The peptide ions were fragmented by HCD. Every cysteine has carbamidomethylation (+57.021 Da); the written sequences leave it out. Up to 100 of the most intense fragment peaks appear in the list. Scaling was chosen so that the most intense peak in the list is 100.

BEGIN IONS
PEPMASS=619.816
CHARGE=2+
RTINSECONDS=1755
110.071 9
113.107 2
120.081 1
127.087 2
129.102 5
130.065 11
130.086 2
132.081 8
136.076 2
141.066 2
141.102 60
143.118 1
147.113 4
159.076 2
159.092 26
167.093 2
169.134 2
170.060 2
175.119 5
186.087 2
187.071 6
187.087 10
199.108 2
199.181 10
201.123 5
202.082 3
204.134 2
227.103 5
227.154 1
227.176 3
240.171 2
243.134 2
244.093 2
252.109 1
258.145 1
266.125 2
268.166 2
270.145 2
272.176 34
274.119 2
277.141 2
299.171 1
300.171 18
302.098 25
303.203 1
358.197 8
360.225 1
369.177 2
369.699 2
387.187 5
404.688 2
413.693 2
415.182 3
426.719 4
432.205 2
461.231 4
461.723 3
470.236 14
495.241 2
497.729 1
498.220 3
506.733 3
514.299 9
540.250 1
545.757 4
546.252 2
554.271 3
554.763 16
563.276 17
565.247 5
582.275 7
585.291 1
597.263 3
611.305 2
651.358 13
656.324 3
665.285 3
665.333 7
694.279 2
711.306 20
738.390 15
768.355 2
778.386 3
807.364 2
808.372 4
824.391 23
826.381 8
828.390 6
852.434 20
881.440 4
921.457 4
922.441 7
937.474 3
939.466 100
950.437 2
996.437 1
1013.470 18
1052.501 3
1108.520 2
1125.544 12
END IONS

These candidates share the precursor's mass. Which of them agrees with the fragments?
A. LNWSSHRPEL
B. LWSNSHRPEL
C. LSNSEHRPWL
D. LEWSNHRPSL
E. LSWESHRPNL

The answer is B, LWSNSHRPEL. Counting the matched b and y ions gives 9 for A, 14 for B, 7 for C, 4 for D and 6 for E.

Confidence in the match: 0.99
Explained peaks:
immonium H 110.071
immonium W 159.092
int PE-CO 199.108
int SN 202.082
int PE 227.103
y2-H2O 243.134
a2 272.176
int WS 274.119
b2 300.171
y3 358.197
y6(2+) 369.699
y7(2+) 426.719
y8-H2O(2+) 461.231
y8-NH3(2+) 461.723
y8(2+) 470.236
int NSHR 495.241
y4 514.299
b9-NH3(2+) 545.757
b9(2+) 554.271
y9-NH3(2+) 554.763
y9(2+) 563.276
precursor-NH3(2+) 611.305
y5 651.358
y6 738.390
y7 852.434
b7 881.440
y8-H2O 921.457
y8-NH3 922.441
y8 939.466
y9-NH3 1108.520
y9 1125.544